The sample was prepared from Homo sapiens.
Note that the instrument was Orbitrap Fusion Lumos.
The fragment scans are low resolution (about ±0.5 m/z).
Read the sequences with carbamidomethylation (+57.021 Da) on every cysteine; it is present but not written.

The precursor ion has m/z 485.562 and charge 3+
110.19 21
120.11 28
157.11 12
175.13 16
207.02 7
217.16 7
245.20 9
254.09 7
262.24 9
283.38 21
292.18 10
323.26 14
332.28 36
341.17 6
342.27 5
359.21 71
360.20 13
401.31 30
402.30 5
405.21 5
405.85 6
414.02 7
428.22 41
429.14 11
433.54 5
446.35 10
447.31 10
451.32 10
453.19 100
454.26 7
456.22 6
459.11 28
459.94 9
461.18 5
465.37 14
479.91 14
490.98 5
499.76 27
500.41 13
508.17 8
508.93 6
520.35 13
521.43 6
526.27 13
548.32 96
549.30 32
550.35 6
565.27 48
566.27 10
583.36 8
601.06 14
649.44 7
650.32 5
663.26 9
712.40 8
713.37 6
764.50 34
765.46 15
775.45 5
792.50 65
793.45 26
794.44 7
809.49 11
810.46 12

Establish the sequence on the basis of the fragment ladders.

Converting the precursor at m/z 485.562 (3+) to neutral mass gives 1453.664 Da.

y series read C-terminus first; origin at water plus a proton (19.018):
y1 175.13: +156.11 = R
y2 262.24: +87.11 = S
y3 359.21: +96.97 = P
y 526.27: +167.06 = residues left unassigned
y 663.26: +136.99 = H
y 810.46: +147.20 = F
Remaining mass between the last y ion and MH+: 644.21 = residues left unassigned

The b ions, taken from the N-terminus, build up from a proton (1.007):
b2 254.09: +253.08 = a gap, perhaps P + R
b3 401.31: +147.22 = F
b4 548.32: +147.01 = F
b6 792.50: +244.18 = a gap, perhaps D + E, or F + P, or L/I + M, or M(+15.99) + P

Across the two ladders, b 548.32 to the complement of y 810.46: 96.90 = P

The steps fix <253.08>FFPFH<167.06>PSR, where a mass stands for residues that they leave open.

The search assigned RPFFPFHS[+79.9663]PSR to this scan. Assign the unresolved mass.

The gap of 253.08 is RP, calculated 253.154.
The gap of 167.06 is S[+79.9663], calculated 166.998.
The peptide's calculated mass is 1453.666 Da.

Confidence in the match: 0.99
What each peak is:
110.19	imm H
120.11	imm F
157.11	y1-H2O
175.13	y1
245.20	y2-NH3
254.09	b2
262.24	y2
283.38	y5-H3PO4²⁺
323.26	b5²⁺ or y5-H2O²⁺
332.28	y5²⁺
341.17	y3-H2O
359.21	y3
360.20	y3+i
401.31	b3
402.30	b3+i
405.21	y7-H3PO4²⁺
428.22	y4-H3PO4
429.14	y4-H3PO4+i
453.19	p-H3PO4³⁺
465.37	b7²⁺
479.91	p-H2O³⁺
499.76	b8-H3PO4²⁺
508.17	y4-H2O
520.35	a4
526.27	y4
548.32	b4
549.30	b4+i
601.06	y10-H3PO4²⁺ or y9²⁺
663.26	y5
712.40	y6-H3PO4
775.45	b6-NH3
792.50	b6
793.45	b6+i
809.49	y7-H3PO4
810.46	y6